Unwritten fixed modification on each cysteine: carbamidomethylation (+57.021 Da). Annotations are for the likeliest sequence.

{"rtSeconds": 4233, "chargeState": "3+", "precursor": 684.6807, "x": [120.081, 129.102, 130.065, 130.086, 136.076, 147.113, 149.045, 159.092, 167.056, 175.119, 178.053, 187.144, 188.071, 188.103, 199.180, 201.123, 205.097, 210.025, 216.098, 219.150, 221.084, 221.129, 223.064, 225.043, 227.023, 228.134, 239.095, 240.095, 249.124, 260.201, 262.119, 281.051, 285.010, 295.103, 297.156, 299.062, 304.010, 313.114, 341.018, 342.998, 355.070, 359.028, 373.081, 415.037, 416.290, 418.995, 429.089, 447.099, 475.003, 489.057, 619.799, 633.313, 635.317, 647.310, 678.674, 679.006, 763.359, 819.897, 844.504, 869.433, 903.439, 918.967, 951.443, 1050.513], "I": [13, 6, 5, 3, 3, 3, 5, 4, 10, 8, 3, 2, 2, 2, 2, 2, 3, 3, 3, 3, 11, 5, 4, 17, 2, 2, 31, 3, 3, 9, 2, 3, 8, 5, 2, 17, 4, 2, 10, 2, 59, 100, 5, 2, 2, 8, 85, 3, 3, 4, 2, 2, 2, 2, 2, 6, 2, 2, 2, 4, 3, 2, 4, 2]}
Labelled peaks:
175.119  y1 +R
763.359  y12²⁺
819.897  y13²⁺ +L
869.433  y14²⁺ +V
918.967  y15²⁺ +V
216.098  b2 +NT
297.156  b3-H2O
188.103  a2
678.674  prec-H2O³⁺
679.006  prec-NH3³⁺
120.081  imm(F)
159.092  imm(W)
Call: NTVVLFVPQQEAWVVER + a calcium ion in place of two protons (+37.947 Da) (site open)
Probability: 20%
Alternative assignments: FGSGMNMGRINEILSNALK, probability 5%; something unlisted, probability 75%
More than one sequence is compatible with the scan.
Measured neutral mass: 2051.020 Da

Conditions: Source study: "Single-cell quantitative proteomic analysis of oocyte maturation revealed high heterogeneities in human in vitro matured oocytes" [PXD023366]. In terms of species, the sample is from Homo sapiens. Experimental condition: material: oocyte (single cell); time: germinal vesicle stage; treatment: none (immature). Proteolytic enzyme: trypsin. Setup: Q Exactive HF, HCD.